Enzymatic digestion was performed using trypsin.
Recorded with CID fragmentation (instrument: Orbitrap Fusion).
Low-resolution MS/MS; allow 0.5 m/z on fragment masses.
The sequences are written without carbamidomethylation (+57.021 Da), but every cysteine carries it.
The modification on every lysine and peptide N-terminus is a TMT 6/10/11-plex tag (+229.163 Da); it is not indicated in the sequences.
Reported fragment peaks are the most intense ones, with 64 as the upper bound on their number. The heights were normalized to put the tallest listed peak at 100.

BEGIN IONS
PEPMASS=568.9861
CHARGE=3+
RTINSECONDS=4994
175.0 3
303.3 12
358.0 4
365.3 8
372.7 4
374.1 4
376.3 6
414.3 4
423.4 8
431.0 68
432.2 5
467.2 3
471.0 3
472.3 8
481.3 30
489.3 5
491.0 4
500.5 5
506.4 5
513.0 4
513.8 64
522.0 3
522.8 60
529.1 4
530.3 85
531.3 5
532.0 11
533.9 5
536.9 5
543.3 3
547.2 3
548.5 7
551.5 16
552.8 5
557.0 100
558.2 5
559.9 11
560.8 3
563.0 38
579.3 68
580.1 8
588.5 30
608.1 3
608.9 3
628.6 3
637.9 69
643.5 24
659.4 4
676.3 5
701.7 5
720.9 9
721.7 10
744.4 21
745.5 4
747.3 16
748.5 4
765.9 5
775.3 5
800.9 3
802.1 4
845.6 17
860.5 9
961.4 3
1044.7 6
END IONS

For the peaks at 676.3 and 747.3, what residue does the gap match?
Delta = 71.0; match: alanine (A) (residue mass 71.0).

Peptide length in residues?
14 amino acid residues.

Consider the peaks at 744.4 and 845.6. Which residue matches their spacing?
gap=101.2; residue=threonine (T); residue mass=101.0

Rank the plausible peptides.
QSSGSALTTLVQQR (prob. 99%)

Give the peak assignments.
175.0,y_1
303.3,y_2
423.4,y_7++
431.0,b_7++ or y_3
472.3,b_8-H2O++
481.3,b_8++
522.8,b_9-H2O++
530.3,y_4
531.3,y_4 M+1
532.0,b_9++
563.0,prec-H2O+++
579.3,b_10-H2O++
588.5,b_10++
637.9,b_11++
643.5,y_5
659.4,b_5-NH3
676.3,b_5
744.4,y_6
745.5,y_6 M+1
747.3,b_6
845.6,y_7
860.5,b_7
961.4,b_8

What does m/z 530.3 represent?
That's y_4 at m/z 530.3, in other words the last 4 residues (VQQR), charge 1+.

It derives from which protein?
Mannosyl-oligosaccharide glucosidase (PAPYR_18, A0ABQ8UWK2), residues 279 to 292.

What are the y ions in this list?
y1, y2, y4, y5, y6 and y7.